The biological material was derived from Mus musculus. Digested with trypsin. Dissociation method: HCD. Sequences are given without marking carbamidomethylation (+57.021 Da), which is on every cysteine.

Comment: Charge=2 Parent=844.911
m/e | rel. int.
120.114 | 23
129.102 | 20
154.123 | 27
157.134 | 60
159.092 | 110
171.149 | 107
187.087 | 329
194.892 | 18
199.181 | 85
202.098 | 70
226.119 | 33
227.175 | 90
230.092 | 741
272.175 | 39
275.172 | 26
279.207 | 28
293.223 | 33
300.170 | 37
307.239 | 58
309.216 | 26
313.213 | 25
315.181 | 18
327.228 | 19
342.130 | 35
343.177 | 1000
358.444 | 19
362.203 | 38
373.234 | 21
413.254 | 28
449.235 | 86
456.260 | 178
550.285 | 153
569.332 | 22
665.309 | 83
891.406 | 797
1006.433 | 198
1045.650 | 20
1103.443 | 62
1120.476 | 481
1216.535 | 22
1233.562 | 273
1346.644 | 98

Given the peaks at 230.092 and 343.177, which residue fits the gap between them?
Gap: 113.085 | Match: leucine or isoleucine (L/I) | Residue mass: 113.084

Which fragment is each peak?
129.102 (y1-H2O) | 159.092 (imm. W) | 199.181 (int LL-CO) | 202.098 (a1) | 227.175 (int LL) | 230.092 (b1) | 275.172 (y3) | 315.181 (a2) | 342.130 (int DPE) | 343.177 (b2) | 362.203 (y4) | 449.235 (y5) | 456.260 (b3) | 550.285 (y6) | 665.309 (y7) | 891.406 (y9) | 1006.433 (y10) | 1103.443 (y11-NH3) | 1120.476 (y11) | 1216.535 (y12-NH3) | 1233.562 (y12) | 1346.644 (y13)

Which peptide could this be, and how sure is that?
[+43.0058]-WLLLNDPEDTSSGAK
Match confidence: high, 85%

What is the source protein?
Myoferlin (Myof, Q69ZN7), residues 299 to 313.